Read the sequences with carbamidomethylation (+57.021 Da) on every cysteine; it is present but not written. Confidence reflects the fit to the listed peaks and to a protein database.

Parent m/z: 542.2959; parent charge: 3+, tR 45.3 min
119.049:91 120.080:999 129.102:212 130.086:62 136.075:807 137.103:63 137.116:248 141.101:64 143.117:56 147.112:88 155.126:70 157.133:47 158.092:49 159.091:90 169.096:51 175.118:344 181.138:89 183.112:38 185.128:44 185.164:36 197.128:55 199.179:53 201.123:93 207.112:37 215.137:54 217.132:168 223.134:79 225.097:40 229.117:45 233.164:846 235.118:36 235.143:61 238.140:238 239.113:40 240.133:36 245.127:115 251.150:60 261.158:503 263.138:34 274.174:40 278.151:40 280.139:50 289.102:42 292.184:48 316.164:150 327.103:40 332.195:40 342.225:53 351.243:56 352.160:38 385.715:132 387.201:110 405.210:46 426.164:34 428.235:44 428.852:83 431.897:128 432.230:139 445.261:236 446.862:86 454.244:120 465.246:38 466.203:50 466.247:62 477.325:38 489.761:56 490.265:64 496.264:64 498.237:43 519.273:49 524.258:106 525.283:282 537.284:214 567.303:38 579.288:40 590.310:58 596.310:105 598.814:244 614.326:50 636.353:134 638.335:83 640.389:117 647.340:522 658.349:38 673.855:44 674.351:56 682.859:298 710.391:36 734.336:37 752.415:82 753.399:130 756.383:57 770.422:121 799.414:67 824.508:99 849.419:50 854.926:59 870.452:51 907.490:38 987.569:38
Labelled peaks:
m/z 175.118: y1
m/z 445.261: y4
m/z 223.134: y4²⁺
m/z 770.422: y7
m/z 385.715: y7²⁺
m/z 454.244: y8²⁺
m/z 489.761: y9²⁺
m/z 525.283: y10²⁺
m/z 598.814: y11²⁺
m/z 647.340: y12²⁺
m/z 431.897: y12³⁺
m/z 682.859: y13²⁺
m/z 261.158: b2
m/z 332.195: b3
m/z 158.092: y1-NH3
m/z 752.415: y7-H2O
m/z 753.399: y7-NH3
m/z 638.335: y12-H2O²⁺
m/z 673.855: y13-H2O²⁺
m/z 674.351: y13-NH3²⁺
m/z 233.164: a2
m/z 141.101: int AP-CO
m/z 157.133: int LA-CO
m/z 169.096: int AP
m/z 185.128: int LA
m/z 201.123: int LD-CO
m/z 217.132: int PF-CO
m/z 229.117: int LD
m/z 235.118: int HP
m/z 245.127: int PF
m/z 280.139: int AAH
m/z 316.164: int APF
m/z 387.201: int APFA
m/z 524.258: int PFAAH
m/z 596.310: int PLDGGR
m/z 120.080: immonium F
m/z 432.230: y12³⁺ iso1
m/z 490.265: y9²⁺ iso1
Peptide candidates: {"FLAPFAAHPLDGGRR": 0.99}
PTMs: none; Theoretical neutral mass: 1623.8634 Da; Precursor mass error: +1.5 ppm; Intensity explained: 58%; Protein's organism: Homo sapiens

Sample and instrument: The sample comes from Homo sapiens. Recorded for this sample: strain: MDA-MB-231; material: conditioned medium (secretome); method: SILAC, Q Exactive. The proteins underwent trypsin digestion. The method of fragmentation was HCD.